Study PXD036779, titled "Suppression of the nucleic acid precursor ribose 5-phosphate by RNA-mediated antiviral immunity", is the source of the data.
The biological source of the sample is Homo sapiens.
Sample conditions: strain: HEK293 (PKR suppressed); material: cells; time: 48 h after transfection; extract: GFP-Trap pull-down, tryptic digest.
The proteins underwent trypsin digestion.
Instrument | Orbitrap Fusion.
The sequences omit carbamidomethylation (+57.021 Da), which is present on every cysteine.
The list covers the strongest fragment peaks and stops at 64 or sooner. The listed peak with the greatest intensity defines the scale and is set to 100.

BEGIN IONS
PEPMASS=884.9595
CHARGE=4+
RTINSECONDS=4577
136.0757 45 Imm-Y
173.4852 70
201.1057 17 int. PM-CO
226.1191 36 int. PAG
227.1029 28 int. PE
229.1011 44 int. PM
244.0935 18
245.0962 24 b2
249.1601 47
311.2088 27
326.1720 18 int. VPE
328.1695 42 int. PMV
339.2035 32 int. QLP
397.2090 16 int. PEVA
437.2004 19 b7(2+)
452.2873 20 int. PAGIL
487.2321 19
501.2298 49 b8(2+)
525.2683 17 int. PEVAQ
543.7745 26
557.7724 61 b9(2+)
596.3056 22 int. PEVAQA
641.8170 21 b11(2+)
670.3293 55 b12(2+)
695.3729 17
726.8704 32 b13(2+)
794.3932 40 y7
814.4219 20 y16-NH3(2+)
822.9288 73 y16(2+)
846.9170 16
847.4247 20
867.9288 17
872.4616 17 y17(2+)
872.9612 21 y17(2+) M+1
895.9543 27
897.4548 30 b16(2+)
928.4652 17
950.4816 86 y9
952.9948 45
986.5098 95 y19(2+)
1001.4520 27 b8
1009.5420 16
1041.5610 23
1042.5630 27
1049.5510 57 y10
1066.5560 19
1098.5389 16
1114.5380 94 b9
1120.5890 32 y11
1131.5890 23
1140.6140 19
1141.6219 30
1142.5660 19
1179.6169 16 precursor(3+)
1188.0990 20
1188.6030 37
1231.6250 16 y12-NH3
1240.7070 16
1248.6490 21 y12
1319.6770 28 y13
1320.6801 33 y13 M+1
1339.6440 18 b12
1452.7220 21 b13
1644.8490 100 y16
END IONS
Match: M(ox)PYLSHQQLPAGILPMVPEVAQAVGVSQGHHTK - very high, 98%
Formula: C157H250N44O45S2
Calculated mass: 3535.8068 Da
Backbone bonds with an ion: 16 of 32
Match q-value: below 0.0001
Protein match: Double-stranded RNA-binding protein Staufen homolog 1 (STAU1, O95793)
Organism: Homo sapiens